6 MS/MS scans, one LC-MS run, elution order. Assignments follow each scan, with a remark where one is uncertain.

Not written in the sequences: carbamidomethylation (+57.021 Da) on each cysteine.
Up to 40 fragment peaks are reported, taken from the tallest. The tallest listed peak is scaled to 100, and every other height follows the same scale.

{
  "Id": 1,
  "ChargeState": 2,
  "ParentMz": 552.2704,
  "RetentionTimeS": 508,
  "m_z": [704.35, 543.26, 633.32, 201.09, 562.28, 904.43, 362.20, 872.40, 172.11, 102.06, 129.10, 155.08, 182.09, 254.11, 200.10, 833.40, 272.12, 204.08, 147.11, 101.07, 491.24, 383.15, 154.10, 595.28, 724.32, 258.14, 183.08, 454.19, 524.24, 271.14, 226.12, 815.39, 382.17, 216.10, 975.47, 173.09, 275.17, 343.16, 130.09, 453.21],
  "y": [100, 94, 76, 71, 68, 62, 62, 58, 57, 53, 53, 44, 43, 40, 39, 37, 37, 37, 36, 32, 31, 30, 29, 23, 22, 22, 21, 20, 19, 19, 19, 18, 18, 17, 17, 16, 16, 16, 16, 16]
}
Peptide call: QADEQSIGQK
Confidence: 0.80
Assigned peaks:
y1+ +K	147.11
y2+ +Q	275.17
y8+	904.43
y9+ +A	975.47
b2+ +QA	200.10
y1-H2O+	129.10
y1-NH3+	130.09
y2-NH3+	258.14
b2-H2O+	182.09
b2-NH3+	183.08
a1+	101.07
a2+	172.11
parent-H2O++	543.26
immonium E	102.06

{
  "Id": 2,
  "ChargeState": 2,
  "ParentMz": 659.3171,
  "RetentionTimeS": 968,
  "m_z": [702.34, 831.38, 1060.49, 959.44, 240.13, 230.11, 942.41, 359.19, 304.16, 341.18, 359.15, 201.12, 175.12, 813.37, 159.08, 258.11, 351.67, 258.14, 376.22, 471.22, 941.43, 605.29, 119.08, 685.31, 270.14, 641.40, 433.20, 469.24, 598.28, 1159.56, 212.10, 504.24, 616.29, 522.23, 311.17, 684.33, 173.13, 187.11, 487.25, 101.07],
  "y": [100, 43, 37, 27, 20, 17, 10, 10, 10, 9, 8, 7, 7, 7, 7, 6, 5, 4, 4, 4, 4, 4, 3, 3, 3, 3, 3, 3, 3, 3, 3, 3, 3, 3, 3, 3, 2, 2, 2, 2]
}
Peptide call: no peptide assigned

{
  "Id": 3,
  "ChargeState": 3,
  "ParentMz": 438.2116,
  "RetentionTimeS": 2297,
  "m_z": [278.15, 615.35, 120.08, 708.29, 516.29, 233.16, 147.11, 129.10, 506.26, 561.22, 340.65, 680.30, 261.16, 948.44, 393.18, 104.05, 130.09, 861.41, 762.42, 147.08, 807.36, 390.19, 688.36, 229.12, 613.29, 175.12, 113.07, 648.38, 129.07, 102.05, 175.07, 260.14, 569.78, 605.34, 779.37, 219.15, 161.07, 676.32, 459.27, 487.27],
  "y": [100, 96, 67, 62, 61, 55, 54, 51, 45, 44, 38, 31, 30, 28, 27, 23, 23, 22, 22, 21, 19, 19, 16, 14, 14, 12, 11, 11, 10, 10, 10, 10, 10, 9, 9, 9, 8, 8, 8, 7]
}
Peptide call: no confident match

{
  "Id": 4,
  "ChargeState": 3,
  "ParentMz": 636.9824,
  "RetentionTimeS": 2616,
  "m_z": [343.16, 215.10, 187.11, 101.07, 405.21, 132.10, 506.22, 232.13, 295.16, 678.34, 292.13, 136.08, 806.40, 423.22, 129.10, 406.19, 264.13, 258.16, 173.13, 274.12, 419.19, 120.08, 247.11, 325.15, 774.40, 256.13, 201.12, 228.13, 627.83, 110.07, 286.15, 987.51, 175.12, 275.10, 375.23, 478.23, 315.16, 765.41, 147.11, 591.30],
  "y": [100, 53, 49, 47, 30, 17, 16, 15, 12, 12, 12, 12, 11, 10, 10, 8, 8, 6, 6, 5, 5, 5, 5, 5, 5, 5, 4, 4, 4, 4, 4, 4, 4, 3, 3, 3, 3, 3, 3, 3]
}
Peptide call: SKDWDSLGTIQSTSEVR
Confidence: 0.70
Assigned peaks:
y1+ +R	175.12
y5+	591.30
y6+ +S	678.34
y7+ +Q	806.40
immonium Q	101.07

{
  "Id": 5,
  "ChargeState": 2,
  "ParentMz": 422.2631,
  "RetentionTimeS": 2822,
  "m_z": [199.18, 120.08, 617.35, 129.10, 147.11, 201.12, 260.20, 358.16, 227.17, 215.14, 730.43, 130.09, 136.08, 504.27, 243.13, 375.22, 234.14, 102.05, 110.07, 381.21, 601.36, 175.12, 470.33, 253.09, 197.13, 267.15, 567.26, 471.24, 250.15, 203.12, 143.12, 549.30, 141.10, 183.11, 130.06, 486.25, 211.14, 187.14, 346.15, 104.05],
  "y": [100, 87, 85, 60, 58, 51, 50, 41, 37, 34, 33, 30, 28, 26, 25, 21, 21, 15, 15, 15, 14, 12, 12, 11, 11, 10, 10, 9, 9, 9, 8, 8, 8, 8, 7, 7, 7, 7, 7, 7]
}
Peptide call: LILEDIK
Confidence: 0.98
Assigned peaks:
y1+ +K	147.11
y2+ +I	260.20
y3+ +D	375.22
y4+ +E	504.27
y5+ +L	617.35
y6+ +I	730.43
b2+ +LI	227.17
y1-H2O+	129.10
y1-NH3+	130.09
y4-H2O+	486.25
a2+	199.18
int LE-CO	215.14
int LE	243.13
int LED	358.16
int ILED	471.24
immonium E	102.05

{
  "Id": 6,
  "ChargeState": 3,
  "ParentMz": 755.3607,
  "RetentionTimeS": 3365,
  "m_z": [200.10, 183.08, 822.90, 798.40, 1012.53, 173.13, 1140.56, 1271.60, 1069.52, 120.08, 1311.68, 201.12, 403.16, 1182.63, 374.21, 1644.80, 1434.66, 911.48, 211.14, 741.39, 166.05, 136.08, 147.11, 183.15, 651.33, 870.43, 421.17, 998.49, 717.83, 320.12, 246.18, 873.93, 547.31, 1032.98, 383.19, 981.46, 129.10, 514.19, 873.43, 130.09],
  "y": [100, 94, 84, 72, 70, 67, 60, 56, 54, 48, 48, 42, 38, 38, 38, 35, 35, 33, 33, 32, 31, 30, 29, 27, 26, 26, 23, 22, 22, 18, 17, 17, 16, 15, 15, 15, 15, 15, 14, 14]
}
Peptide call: unassigned

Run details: Material from Actinia fragacea was analysed. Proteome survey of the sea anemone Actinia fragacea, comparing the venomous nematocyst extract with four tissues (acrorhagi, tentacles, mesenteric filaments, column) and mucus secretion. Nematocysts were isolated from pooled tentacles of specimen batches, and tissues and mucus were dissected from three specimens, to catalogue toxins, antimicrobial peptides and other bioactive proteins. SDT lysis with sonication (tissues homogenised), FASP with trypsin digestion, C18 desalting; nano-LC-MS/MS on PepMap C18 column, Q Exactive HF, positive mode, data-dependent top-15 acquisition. Cleavage enzyme: trypsin. Acquisition was done on Q Exactive HF.